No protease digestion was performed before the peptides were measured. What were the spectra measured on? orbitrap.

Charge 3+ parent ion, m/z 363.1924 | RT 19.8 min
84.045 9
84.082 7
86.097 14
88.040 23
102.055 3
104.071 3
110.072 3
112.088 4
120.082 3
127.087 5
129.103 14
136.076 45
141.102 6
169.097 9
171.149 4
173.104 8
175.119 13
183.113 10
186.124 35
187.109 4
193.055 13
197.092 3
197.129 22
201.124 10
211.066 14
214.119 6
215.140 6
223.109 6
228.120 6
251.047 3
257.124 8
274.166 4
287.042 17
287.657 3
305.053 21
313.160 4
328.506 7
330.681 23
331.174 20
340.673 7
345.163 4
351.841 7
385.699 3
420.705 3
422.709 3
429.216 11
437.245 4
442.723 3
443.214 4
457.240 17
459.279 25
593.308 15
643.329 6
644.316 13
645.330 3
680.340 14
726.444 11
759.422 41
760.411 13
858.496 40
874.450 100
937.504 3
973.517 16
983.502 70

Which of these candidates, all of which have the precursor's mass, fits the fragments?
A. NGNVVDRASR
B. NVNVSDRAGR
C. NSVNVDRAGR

Best fit: B
Matched b and y fragment ions: 2 for A, 8 for B and 4 for C.

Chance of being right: 0.99
Ions assigned:
imm. D: 88.040
imm. R-NH3: 112.088
y1+: 175.119
a2+: 186.124
b2-NH3+: 197.092
b2+: 214.119
y5++: 287.657
y6++: 331.174
y8-NH3++: 429.216
y4+: 459.279
y6-H2O+: 643.329
y6-NH3+: 644.316
y7+: 760.411
y8+: 874.450
y9+: 973.517